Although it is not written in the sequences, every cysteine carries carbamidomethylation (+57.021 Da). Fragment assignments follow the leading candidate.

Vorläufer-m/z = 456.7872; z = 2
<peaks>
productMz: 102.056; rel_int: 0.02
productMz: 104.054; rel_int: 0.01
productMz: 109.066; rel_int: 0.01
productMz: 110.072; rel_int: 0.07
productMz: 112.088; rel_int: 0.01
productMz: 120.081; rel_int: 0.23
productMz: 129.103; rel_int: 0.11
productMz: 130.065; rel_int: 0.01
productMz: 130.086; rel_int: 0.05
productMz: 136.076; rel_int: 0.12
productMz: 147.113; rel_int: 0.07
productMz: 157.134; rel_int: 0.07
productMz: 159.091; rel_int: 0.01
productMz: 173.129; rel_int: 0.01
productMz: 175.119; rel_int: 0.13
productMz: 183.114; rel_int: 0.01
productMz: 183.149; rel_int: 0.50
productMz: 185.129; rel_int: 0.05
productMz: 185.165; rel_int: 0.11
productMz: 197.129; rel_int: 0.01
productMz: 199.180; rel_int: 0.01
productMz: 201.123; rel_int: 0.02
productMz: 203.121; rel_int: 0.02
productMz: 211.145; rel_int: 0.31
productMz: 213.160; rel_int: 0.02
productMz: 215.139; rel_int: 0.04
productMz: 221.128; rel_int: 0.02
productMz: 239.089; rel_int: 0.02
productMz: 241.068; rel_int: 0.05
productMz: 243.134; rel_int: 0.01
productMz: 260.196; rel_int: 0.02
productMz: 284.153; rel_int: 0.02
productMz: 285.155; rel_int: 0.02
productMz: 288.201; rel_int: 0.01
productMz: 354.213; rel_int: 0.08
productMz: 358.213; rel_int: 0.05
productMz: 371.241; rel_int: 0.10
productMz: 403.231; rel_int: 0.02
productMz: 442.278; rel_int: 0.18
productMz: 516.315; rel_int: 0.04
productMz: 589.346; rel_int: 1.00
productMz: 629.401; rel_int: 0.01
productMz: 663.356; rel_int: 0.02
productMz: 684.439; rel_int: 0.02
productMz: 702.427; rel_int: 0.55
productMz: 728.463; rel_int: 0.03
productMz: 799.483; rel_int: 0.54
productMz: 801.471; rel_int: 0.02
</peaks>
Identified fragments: {"y1": 175.119, "y3": 371.241, "y4": 442.278, "y5": 589.346, "y6": 702.427, "y7": 799.483, "b2": 211.145, "y3-17": 354.213, "a2": 183.149, "internal PV": 197.129, "internal PLF": 358.213, "immonium R-17": 112.088, "immonium F": 120.081}
Assignment: IPLFAPVR
Assignment confidence: uncertain
Alternatives: LPLFAPVR [uncertain]
I/L variants: identical fragment masses.
Observed mass: 911.560 Da

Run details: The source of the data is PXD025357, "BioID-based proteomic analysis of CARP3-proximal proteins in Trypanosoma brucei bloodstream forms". Origin (species): Trypanosoma brucei. Sample conditions: material: cells; time: bloodstream form. Proteolytic enzyme: trypsin. Run on Q Exactive. The software merged each recognised isotope cluster into one peak at charge 1.